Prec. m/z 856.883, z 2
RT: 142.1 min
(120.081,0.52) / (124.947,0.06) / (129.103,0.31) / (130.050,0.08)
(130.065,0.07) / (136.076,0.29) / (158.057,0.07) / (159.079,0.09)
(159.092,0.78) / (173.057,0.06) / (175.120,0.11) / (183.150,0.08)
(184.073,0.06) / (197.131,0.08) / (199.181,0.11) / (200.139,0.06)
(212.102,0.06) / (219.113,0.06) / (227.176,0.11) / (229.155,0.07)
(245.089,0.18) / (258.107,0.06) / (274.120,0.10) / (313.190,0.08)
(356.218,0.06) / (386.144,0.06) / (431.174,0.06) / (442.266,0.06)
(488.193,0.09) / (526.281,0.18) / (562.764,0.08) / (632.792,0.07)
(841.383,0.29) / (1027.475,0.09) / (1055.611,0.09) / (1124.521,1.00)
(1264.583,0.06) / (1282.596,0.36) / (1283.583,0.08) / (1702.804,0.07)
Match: (+43.01)-NSWGTPWGEEGFFR
Assignment confidence: 85%
Alternatives: something else (15%)
Mods: carbamylation on the N-terminus | Chemical formula: C79H101N21O23 | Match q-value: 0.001 | Protein match: cathepsin X (NEMVEDRAFT_v1g117697, A7SGN5) | Position in protein: 210-223 | Species: Nematostella vectensis | Residues the ladder does not order: G8-E10, G11-F13
Peaks accounted for: y9 1124.52; imm(W) 159.09; imm(F) 120.08; y11 1282.60; y7 841.38; b2 245.09; y4 526.28; y1 175.12; internal SW 274.12; b4 488.19; y8 1027.48; internal GT 159.08; y9++ 562.76; y11-H2O++ 632.79; b1 158.06; b3 431.17; y11-H2O 1264.58

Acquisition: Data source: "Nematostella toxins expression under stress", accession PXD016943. Organism: Nematostella vectensis. The study asks how abiotic stress affects venom (toxin) production in the sea anemone Nematostella vectensis from populations along a latitudinal cline. For proteomics, female polyps from a Massachusetts and a North Carolina population were exposed to a combined stress (heat, salinity, UV) or kept at control conditions, and their proteomes were compared by label-free quantification, with control and stress samples run in pairs and technical triplicates. The sample: material: whole polyps (3 females pooled); strain: North Carolina population; treatment: control (20 °C, normal conditions). The protease used was trypsin. Fragmentation by HCD; spectra measured on Q Exactive.